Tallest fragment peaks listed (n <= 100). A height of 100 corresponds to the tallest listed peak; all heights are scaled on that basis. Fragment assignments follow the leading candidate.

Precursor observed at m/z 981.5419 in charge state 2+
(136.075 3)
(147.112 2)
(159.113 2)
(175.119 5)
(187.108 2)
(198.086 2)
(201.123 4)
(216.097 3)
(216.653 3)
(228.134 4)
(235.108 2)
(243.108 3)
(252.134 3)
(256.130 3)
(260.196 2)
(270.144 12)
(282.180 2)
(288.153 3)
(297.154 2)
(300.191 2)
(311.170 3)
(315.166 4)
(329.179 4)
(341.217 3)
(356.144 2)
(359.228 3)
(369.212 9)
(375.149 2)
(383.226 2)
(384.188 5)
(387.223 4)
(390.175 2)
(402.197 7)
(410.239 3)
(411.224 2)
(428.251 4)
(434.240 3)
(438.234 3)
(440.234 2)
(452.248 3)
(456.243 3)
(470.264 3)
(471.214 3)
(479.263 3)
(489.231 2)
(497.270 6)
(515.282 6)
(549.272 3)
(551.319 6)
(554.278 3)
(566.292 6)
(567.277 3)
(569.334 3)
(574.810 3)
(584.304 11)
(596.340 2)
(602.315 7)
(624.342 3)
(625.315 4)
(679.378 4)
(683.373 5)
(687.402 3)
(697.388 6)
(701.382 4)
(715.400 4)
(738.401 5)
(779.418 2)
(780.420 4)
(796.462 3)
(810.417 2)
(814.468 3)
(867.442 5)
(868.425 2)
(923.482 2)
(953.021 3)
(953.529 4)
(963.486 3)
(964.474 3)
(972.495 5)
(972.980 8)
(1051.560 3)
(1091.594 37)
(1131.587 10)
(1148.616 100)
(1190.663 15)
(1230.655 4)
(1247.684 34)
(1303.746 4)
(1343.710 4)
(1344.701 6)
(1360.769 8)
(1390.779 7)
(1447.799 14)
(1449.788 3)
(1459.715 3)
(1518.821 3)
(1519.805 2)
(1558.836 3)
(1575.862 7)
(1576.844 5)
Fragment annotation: {"1148.616": "y10", "1247.684": "y11", "1447.799": "y13", "270.144": "b3-H2O", "584.304": "b6-H2O", "1131.587": "y10-NH3", "369.212": "b4-H2O", "1360.769": "y12", "402.197": "SSVQ internal", "602.315": "b6", "1575.862": "y14", "697.388": "b7-H2O", "497.270": "b5-H2O", "515.282": "b5", "1576.844": "b16-NH3", "738.401": "y6", "867.442": "y7", "175.119": "y1", "715.400": "b7", "428.251": "VQSI internal", "329.179": "QSI internal", "228.134": "VQ internal", "315.166": "SVQ internal", "201.123": "b2", "625.315": "y5", "387.223": "b4", "1230.655": "y11-NH3", "1051.560": "y9", "796.462": "b8-H2O", "574.810": "y10++", "359.228": "a4", "311.170": "QSI-H2O internal", "288.153": "b3", "1558.836": "y14-NH3", "687.402": "a7", "554.278": "y4", "624.342": "y11++", "814.468": "b8", "216.097": "QS internal", "411.224": "PALE internal", "282.180": "PAL internal", "297.154": "SVQ-H2O internal", "198.086": "QS-H2O internal", "159.113": "SV-CO internal", "440.234": "y3", "187.108": "SV internal", "300.191": "SIV internal"}
Interpretation: ISSVQSIVPALEIANAH[Carbamidomethyl]R
Assignment confidence: 75%
Also possible: something unlisted, probability 25%
Neutral mass: 1961.069 Da

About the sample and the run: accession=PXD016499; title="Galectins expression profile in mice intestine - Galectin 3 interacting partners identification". The sample originates from Mus musculus. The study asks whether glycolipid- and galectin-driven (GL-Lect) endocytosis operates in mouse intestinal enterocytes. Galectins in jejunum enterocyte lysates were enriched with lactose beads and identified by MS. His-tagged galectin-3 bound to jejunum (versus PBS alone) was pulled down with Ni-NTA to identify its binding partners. Recorded for this sample: strain: C57BL/6; material: jejunum enterocytes. Peptides were produced with trypsin as the protease. Precursor fragmentation: HCD.